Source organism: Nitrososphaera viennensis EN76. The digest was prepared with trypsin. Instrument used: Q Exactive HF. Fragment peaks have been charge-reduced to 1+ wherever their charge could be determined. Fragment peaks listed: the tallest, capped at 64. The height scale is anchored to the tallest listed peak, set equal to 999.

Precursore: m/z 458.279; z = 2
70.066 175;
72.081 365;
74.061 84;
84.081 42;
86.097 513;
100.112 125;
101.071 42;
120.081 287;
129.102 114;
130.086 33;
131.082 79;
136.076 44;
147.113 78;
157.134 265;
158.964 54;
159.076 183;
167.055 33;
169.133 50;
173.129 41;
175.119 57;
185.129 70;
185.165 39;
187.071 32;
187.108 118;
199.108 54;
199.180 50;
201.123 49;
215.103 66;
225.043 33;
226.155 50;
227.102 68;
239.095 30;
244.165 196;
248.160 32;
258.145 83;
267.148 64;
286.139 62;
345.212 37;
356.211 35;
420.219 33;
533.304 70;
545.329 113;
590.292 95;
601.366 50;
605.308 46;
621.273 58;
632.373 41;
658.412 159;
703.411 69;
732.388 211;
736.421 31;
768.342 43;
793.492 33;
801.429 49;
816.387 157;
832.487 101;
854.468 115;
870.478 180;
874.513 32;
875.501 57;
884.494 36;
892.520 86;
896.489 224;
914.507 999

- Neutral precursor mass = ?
  Take the m/z, subtract 1.00728, multiply what remains by 2, and you get 914.543 Da.

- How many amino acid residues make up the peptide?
  It has 9 residues.

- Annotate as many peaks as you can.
  immonium P 70.066, immonium V 72.081, a1 74.061, immonium K-NH3 84.081, immonium L/I 86.097, y1-H2O 129.102, y1-NH3 130.086, a2 131.082, y1 147.113, b2 159.076, y2-H2O 226.155, y2 244.165, b3 258.145, y3 345.212, y5 545.329, y6 658.412

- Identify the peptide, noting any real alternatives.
    TGVISITPK - very strong, 99%